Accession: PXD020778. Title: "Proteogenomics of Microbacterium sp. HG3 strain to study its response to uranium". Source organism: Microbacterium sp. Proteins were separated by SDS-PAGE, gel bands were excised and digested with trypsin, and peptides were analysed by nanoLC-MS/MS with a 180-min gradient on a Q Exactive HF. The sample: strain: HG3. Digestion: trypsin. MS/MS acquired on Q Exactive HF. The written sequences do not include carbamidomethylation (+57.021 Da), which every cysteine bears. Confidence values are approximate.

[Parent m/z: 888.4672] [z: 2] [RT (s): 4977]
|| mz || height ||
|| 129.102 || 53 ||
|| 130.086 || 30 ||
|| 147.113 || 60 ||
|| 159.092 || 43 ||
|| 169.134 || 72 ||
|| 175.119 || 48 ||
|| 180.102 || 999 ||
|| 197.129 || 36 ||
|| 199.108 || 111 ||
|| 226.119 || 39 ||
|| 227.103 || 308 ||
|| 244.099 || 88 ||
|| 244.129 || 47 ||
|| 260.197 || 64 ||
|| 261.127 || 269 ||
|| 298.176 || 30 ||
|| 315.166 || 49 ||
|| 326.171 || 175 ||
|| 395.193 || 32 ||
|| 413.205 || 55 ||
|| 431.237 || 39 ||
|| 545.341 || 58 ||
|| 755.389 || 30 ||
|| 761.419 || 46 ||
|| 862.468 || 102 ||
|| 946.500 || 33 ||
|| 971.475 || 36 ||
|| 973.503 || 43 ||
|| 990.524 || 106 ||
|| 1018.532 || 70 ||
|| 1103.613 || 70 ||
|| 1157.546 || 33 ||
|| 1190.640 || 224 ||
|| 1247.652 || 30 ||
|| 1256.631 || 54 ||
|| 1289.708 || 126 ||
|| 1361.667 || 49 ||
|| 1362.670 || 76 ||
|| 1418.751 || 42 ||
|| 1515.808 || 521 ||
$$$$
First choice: IM[Oxidation]PEVSLQTSEWVLK
P(correct): 0.99
Could also be: none found
Modified residues: oxidation on M2; Formula: C80H130N18O25S; Calculated mass: 1774.9175 Da; Precursor error: +1.3 ppm; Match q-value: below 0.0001; Measured neutral mass: 1774.920 Da; Order not shown by the fragments: I1-M2, S10-E11, W12-V13
Peak annotations:
129.102 y1-H2O
130.086 y1-NH3
147.113 y1
159.092 immonium W
197.129 b2-CH4SO
199.108 int. PE-CO
227.103 int. PE
260.197 y2
261.127 b2
326.171 int. PEV
413.205 int. PEVS
545.341 y4
761.419 y6
862.468 y7
973.503 y8-NH3
990.524 y8
1103.613 y9
1190.640 y10
1289.708 y11
1418.751 y12
1515.808 y13
Probably mixed in: GSVAVDDIATTVVDAANR, charge 2, m/z 887.45; its peaks: y1 175.119, b3 244.129, b4 315.166, y4 431.237, y9 946.500